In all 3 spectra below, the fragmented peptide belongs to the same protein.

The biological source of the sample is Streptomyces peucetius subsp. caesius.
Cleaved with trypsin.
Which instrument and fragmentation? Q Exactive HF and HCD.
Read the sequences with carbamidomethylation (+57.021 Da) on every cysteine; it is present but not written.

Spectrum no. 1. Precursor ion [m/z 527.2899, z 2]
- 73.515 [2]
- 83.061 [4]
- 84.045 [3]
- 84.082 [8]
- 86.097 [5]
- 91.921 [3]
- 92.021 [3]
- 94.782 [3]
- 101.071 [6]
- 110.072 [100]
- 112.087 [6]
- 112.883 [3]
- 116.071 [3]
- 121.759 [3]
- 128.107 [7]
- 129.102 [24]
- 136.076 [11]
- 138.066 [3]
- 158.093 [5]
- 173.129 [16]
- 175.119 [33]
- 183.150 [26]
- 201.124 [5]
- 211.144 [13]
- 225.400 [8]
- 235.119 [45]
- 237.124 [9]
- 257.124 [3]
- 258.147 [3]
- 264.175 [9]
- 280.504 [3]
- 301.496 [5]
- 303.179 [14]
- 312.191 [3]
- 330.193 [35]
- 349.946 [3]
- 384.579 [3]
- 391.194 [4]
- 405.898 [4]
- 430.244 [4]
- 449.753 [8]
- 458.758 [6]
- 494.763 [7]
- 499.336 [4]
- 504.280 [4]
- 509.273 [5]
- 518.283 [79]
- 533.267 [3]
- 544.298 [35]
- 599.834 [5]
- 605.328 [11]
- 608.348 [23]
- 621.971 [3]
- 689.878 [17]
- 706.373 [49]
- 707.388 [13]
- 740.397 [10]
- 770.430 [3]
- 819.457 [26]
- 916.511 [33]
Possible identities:
#1 HPLTTLSER - 0.99
Assigned peaks: 175.12 y1+ | 391.19 y3+ | 504.28 y4+ | 605.33 y5+ | 706.37 y6+ | 819.46 y7+ | 916.51 y8+ | 458.76 y8++ | 235.12 b2+ | 158.09 y1-NH3+ | 449.75 y8-H2O++ | 330.19 b3-H2O+ | 518.28 parent-H2O++ | 173.13 internal LS-CO | 183.15 internal PL-CO | 201.12 internal LS | 211.14 internal PL | 312.19 internal PLT | 84.05 immonium E-H2O | 86.10 immonium L/I | 110.07 immonium H | 112.09 immonium R-NH3

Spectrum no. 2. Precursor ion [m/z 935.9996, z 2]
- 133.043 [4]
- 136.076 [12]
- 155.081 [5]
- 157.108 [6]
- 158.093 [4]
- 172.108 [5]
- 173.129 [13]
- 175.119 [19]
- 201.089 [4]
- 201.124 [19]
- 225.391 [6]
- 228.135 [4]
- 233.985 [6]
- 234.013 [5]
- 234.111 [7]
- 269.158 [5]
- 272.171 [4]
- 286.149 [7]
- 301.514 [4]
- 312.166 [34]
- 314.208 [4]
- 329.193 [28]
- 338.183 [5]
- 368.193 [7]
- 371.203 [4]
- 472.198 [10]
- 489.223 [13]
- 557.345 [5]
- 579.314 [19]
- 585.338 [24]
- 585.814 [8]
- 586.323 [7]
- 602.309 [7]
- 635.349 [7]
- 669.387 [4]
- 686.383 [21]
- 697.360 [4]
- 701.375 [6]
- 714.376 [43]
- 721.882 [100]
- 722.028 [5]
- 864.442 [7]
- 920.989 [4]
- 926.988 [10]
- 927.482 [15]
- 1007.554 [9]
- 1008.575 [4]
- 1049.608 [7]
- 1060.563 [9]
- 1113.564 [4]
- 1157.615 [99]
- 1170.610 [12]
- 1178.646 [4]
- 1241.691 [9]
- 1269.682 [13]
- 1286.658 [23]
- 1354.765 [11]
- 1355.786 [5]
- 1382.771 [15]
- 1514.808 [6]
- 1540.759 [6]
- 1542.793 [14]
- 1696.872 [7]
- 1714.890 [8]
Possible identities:
#1 SLIDREPPVYVICPGR - 0.99
Assigned peaks: 175.12 y1+ | 329.19 y3+ | 489.22 y4+ | 602.31 y5+ | 701.38 y6+ | 864.44 y7+ | 1060.56 y9+ | 1157.62 y10+ | 579.31 y10++ | 1286.66 y11+ | 721.88 y12++ | 201.12 b2+ | 314.21 b3+ | 585.34 b5+ | 714.38 b6+ | 1007.55 b9+ | 1170.61 b10+ | 585.81 b10++ | 1269.68 b11+ | 635.35 b11++ | 1382.77 b12+ | 1542.79 b13+ | 1696.87 b15+ | 157.11 y1-H2O+ | 158.09 y1-NH3+ | 312.17 y3-NH3+ | 472.20 y4-NH3+ | 1540.76 y13-NH3+ | 697.36 b6-NH3+ | 173.13 a2+ | 557.35 a5+ | 686.38 a6+ | 1241.69 a11+ | 1514.81 a13+ | 926.99 parent-H2O++ | 927.48 parent-NH3++ | 155.08 internal PG | 286.15 internal RE | 133.04 immonium C(cam) | 136.08 immonium Y

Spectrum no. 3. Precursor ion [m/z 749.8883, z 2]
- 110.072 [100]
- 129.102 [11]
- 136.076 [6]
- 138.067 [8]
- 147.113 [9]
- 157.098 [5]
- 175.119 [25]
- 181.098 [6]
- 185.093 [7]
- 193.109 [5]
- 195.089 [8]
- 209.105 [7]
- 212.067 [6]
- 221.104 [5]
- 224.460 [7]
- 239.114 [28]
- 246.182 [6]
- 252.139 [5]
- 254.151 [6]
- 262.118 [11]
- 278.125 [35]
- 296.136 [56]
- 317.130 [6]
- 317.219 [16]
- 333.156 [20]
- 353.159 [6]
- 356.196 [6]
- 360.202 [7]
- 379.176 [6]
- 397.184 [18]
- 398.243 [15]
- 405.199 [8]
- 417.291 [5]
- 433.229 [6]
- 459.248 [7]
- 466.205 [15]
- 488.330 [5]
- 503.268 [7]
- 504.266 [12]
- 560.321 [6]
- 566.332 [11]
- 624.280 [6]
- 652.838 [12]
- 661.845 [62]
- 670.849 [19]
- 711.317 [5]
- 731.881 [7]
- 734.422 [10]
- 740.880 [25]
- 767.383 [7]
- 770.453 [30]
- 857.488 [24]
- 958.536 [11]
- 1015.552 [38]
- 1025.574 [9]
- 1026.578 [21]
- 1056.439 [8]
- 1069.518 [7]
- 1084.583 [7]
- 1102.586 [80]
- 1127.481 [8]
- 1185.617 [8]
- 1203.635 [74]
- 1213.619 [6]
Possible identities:
#1 SAHTSGTSPLSLANR - 0.99
Assigned peaks: 175.12 y1+ | 360.20 y3+ | 560.32 y5+ | 770.45 y7+ | 857.49 y8+ | 958.54 y9+ | 1015.55 y10+ | 1102.59 y11+ | 1203.64 y12+ | 670.85 y13++ | 296.14 b3+ | 397.18 b4+ | 1084.58 y11-H2O+ | 1185.62 y12-H2O+ | 661.85 y13-H2O++ | 278.13 b3-H2O+ | 379.18 b4-H2O+ | 466.21 b5-H2O+ | 624.28 b7-H2O+ | 740.88 parent-H2O++ | 157.10 internal SP-CO | 185.09 internal SP | 209.11 internal AH | 221.10 internal HT-H2O | 239.11 internal HT | 110.07 immonium H

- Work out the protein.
  Phenylalanine--tRNA ligase alpha subunit (pheS, A0ABY6I2P5).

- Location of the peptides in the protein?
  SAHTSGTSPLSLANR (46-60), HPLTTLSER (124-132), SLIDREPPVYVICPGR (201-216).

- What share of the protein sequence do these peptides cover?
  40 out of 373 residues (11%).